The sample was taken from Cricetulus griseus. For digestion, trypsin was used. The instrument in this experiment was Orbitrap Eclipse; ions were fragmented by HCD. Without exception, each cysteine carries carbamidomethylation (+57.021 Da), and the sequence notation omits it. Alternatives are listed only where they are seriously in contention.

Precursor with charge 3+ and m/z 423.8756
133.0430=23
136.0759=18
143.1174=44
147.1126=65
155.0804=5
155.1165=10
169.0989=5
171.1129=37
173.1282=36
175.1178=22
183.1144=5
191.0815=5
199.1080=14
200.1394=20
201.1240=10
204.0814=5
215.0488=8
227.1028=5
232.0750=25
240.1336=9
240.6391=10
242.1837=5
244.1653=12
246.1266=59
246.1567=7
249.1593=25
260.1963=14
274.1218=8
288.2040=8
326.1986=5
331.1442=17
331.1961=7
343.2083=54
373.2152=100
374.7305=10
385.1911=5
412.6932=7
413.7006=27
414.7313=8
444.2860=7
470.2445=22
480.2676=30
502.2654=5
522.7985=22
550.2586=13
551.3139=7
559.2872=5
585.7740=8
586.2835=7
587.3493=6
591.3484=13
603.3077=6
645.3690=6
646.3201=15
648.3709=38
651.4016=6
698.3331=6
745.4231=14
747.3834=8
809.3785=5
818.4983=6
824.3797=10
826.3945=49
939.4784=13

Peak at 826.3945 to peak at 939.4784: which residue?
The difference is 113.0839, which corresponds to leucine or isoleucine (L/I), residue mass 113.0841.

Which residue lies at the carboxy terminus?
Arginine, i.e. R.

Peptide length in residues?
11 residues long.

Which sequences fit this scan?
VACIGAW[+31.9898]HPAR [90%]

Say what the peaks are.
175.1178 = y1, 246.1567 = y2, 343.2083 = y3, 480.2676 = y4, 240.6391 = y4^2, 698.3331 = y5, 385.1911 = y6^2, 826.3945 = y7, 413.7006 = y7^2, 939.4784 = y8, 470.2445 = y8^2, 550.2586 = y9^2, 585.7740 = y10^2, 171.1129 = b2, 331.1442 = b3, 143.1174 = a2, 133.0430 = imm C(cam)